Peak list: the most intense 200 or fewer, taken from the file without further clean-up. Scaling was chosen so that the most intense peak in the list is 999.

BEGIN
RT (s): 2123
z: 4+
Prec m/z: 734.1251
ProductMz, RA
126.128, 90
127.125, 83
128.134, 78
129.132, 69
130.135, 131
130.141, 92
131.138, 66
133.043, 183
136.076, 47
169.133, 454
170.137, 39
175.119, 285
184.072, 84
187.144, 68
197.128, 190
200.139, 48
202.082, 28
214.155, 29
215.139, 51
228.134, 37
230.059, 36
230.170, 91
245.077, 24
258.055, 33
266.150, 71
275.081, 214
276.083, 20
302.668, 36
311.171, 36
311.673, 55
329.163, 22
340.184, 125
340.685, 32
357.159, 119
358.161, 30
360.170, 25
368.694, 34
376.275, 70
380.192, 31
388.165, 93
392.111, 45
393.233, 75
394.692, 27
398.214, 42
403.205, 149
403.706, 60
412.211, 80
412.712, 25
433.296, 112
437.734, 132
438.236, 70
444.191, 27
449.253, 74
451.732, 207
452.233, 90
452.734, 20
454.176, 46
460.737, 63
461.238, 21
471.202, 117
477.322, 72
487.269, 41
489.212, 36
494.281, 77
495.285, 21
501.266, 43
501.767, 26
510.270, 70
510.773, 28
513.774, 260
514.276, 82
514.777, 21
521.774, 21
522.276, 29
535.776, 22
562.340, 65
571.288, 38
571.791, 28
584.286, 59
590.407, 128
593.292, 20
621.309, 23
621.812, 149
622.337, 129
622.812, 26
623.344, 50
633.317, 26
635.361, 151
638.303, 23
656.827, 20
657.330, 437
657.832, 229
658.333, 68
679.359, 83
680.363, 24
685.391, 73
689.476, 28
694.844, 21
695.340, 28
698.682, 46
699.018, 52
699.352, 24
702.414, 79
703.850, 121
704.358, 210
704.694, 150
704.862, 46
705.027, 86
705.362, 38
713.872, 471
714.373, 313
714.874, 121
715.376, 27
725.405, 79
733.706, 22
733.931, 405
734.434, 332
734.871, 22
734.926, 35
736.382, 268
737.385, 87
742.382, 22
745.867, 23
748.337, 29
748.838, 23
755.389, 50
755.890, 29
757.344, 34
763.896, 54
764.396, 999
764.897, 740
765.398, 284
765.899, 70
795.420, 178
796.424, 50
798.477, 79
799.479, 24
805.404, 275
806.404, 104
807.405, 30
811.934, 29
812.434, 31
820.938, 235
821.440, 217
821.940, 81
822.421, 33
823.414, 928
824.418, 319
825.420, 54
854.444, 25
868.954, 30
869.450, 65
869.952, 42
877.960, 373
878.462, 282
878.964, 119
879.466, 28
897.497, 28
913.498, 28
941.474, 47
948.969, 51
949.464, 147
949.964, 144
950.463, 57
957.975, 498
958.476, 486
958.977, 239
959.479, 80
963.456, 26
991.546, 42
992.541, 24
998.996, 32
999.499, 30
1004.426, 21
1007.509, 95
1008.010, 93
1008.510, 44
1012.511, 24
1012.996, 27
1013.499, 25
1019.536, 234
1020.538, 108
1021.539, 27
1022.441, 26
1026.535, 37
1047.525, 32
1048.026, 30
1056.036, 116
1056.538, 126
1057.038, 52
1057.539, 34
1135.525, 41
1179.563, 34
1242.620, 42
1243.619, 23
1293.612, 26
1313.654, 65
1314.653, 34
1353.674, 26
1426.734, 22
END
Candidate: (+229.16)-YTQGGSPVC(+57.02)NLTLATDESYK(+229.16)DR
Assignment confidence: near certain, 99%
Other possibilities: -
Mods: a TMT 6/10/11-plex tag on the N-terminus, carbamidomethylation on C9 and a TMT 6/10/11-plex tag on K20
Molecular formula: C120[13C]8H203N31[15N]2O43S
Calculated mass: 2932.4642 Da
Error: +2.4 ppm
Backbone bonds with an ion: 18 of 21
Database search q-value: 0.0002
Neutral mass: 2932.471 Da
Order taken from the database: S18-D21
Assignments: 175.119 = y1, 897.497 = y5, 449.253 = y5 2+, 1026.535 = y6, 513.774 = y6 2+, 571.288 = y7 2+, 1242.620 = y8, 621.812 = y8 2+, 1313.654 = y9, 657.330 = y9 2+, 1426.734 = y10, 713.872 = y10 2+, 764.396 = y11 2+, 820.938 = y12 2+, 877.960 = y13 2+, 957.975 = y14 2+, 1007.509 = y15 2+, 1056.036 = y16 2+, 704.358 = y16 3+, 393.233 = b1, 494.281 = b2, 622.337 = b3, 679.359 = b4, 736.382 = b5, 823.414 = b6, 1019.536 = b8, 1179.563 = b9, 1293.612 = b10, 755.389 = y11-H2O 2+, 811.934 = y12-H2O 2+, 868.954 = y13-H2O 2+, 869.450 = y13-NH3 2+, 948.969 = y14-H2O 2+, 949.464 = y14-NH3 2+, 998.996 = y15-NH3 2+, 1047.525 = y16-NH3 2+, 805.404 = b6-H2O, 795.420 = a6, 991.546 = a8, 169.133 = int PV-CO, 184.072 = int GGS-H2O, 187.144 = int LT-CO, 197.128 = int PV, 200.139 = int NL-CO, 202.082 = int GGS, 215.139 = int LT, 228.134 = int NL, 245.077 = int DE, 275.081 = int C(+57.02)N, 357.159 = int PVC(+57.02), 388.165 = int C(+57.02)NL, 444.191 = int SPVC(+57.02), 471.202 = int PVC(+57.02)N, 489.212 = int C(+57.02)NLT, 584.286 = int PVC(+57.02)NL, 133.043 = imm(C(cam)), 136.076 = imm(Y), 230.170 = intact tag, 126.128 = reporter ion, 127.125 = reporter ion, 128.134 = reporter ion, 129.132 = reporter ion, 130.135 = reporter ion, 130.141 = reporter ion, 131.138 = reporter ion, 170.137 = int PV-CO 13C, 276.083 = int C(+57.02)N 13C, 358.161 = int PVC(+57.02) 13C, 495.285 = b2 13C, 514.276 = y6 2+ 13C, 514.777 = y6 2+ 13C2, 571.791 = y7 2+ 13C, 623.344 = b3 13C, 657.832 = y9 2+ 13C, 658.333 = y9 2+ 13C2, 680.363 = b4 13C, 704.694 = y16 3+ 13C, 705.027 = y16 3+ 13C2, 705.362 = y16 3+ 13C3, 714.373 = y10 2+ 13C, 714.874 = y10 2+ 13C2, 715.376 = y10 2+ 13C3, 737.385 = b5 13C, 755.890 = y11-H2O 2+ 13C, 764.897 = y11 2+ 13C, 765.398 = y11 2+ 13C2, 765.899 = y11 2+ 13C3, 796.424 = a6 13C, 806.404 = b6-H2O 13C, 807.405 = b6-H2O 13C2, 812.434 = y12-H2O 2+ 13C, 821.440 = y12 2+ 13C, 821.940 = y12 2+ 13C2, 824.418 = b6 13C, 825.420 = b6 13C2, 869.952 = y13-NH3 2+ 13C, 878.462 = y13 2+ 13C, 878.964 = y13 2+ 13C2, 879.466 = y13 2+ 13C3, 949.964 = y14-NH3 2+ 13C, 950.463 = y14-NH3 2+ 13C2, 958.476 = y14 2+ 13C, 958.977 = y14 2+ 13C2, 959.479 = y14 2+ 13C3, 992.541 = a8 13C, 999.499 = y15-NH3 2+ 13C, 1008.010 = y15 2+ 13C, 1008.510 = y15 2+ 13C2, 1020.538 = b8 13C, 1021.539 = b8 13C2, 1048.026 = y16-NH3 2+ 13C, 1056.538 = y16 2+ 13C, 1057.038 = y16 2+ 13C2, 1057.539 = y16 2+ 13C3, 1243.619 = y8 13C, 1314.653 = y9 13C

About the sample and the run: Derived from Oceanidesulfovibrio marinus. Enzyme used for proteolysis: trypsin. Tandem mass spectra were obtained on Q Exactive Plus by means of HCD fragmentation.